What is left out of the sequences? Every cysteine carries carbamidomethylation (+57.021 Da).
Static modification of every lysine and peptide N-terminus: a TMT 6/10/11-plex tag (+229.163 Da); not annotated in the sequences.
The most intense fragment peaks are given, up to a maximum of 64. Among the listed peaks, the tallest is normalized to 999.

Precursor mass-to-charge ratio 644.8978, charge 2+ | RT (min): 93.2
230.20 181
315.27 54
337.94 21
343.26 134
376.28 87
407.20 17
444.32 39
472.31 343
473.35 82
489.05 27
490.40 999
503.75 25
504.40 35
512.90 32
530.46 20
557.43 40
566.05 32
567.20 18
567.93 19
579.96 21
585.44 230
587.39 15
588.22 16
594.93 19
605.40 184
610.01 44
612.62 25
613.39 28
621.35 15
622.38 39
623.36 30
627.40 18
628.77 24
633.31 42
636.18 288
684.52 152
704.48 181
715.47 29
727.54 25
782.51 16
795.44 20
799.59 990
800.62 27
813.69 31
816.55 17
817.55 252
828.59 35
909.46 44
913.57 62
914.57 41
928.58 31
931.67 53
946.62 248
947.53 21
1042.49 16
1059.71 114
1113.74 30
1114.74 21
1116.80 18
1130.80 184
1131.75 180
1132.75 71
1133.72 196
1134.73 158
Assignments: [(376.28, "y1"), (490.40, "y2"), (605.40, "y3"), (704.48, "y4"), (817.55, "y5"), (946.62, "y6"), (343.26, "b1"), (472.31, "b2"), (585.44, "b3"), (684.52, "b4"), (799.59, "b5"), (913.57, "b6"), (928.58, "y6-H2O"), (315.27, "a1"), (444.32, "a2"), (557.43, "a3"), (636.18, "precursor-H2O(2+)"), (914.57, "b6 M+1"), (947.53, "y6 M+1")]
Suggested sequence: LELVDNK
Conf.: secure, 99%
Error: +0.5 ppm
Intensity explained: 67%
Backbone bonds with an ion: 6 of 6

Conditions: The sample material stems from Homo sapiens. Conditions of this sample: run type: fraction series; strain: Jurkat; material: cells; health: T-cell acute lymphoblastic leukemia cell line; time: 4 hours; tmt channels: vehicle (DMSO) x3, ALV1 1 µM, ALV2 1 µM; fraction: 20. Enzymatic digestion was performed using trypsin. Recorded with CID fragmentation (instrument: Orbitrap Fusion Lumos). Expect fragment mass errors of up to 0.5 m/z.